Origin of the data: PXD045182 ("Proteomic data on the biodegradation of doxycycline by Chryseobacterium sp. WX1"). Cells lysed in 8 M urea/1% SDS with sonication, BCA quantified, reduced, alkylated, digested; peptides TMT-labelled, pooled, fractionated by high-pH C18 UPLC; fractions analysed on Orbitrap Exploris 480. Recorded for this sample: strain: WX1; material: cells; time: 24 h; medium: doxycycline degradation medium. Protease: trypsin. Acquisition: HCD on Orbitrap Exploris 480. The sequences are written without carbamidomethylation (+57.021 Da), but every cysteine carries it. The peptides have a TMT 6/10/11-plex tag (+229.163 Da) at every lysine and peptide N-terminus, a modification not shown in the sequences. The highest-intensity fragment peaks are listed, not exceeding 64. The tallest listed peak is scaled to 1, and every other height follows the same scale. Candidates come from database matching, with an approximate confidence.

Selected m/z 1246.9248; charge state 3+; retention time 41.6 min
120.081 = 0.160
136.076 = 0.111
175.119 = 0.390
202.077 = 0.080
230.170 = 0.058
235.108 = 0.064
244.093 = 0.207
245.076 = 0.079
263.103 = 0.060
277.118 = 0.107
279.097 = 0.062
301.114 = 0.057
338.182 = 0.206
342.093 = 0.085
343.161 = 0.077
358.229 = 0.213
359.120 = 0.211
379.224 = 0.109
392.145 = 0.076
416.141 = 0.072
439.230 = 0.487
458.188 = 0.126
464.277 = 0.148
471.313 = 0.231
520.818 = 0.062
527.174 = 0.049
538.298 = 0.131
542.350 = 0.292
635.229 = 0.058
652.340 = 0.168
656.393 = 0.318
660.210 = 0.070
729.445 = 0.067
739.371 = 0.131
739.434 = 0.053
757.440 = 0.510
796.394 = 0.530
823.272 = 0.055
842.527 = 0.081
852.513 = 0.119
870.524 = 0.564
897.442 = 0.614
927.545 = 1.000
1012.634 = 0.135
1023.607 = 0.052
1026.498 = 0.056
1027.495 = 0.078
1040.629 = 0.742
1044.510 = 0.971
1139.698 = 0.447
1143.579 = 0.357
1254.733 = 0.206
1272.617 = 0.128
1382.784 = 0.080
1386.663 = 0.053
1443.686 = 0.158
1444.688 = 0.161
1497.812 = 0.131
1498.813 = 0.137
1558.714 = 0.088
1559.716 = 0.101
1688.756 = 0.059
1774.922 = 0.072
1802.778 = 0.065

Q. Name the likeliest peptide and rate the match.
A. QLANTLGIVDQDFEYDEDGNEVFTGSNVTYR (prob. 99%)

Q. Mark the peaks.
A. {"120.081": "Imm-F", "136.076": "Imm-Y", "175.119": "y1", "230.170": "cleaved tag", "235.108": "internal DF-CO", "244.093": "internal DQ", "245.076": "internal DE", "263.103": "internal DF", "277.118": "internal FE", "279.097": "internal YD", "301.114": "internal GNE", "338.182": "y2", "343.161": "internal VDQ", "358.229": "b1", "359.120": "internal DQD", "392.145": "internal DFE", "416.141": "internal EDGN", "439.230": "y3", "458.188": "internal VDQD", "471.313": "b2", "538.298": "y4", "542.350": "b3", "652.340": "y5", "656.393": "b4", "729.445": "a5", "739.371": "y6", "739.434": "b5-H2O", "757.440": "b5", "796.394": "y7", "842.527": "a6", "852.513": "b6-H2O", "870.524": "b6", "897.442": "y8", "927.545": "b7", "1012.634": "a8", "1023.607": "b8-NH3", "1026.498": "y9-H2O", "1040.629": "b8", "1044.510": "y9", "1139.698": "b9", "1143.579": "y10", "1254.733": "b10", "1272.617": "y11", "1382.784": "b11", "1386.663": "y12", "1443.686": "y13", "1444.688": "y13 iso1", "1497.812": "b12", "1498.813": "b12 iso1", "1558.714": "y14", "1559.716": "y14 iso1", "1802.778": "y16"}

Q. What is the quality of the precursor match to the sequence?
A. Calc. m/z 1246.9251, error -0.3 ppm.

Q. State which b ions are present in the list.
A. b1, b2, b3, b4, b5, b6, b7, b8, b9, b10, b11 and b12.

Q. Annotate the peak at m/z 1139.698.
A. Assignment for m/z 1139.698: b9, i.e. the first 9 residues (QLANTLGIV), charge 1+.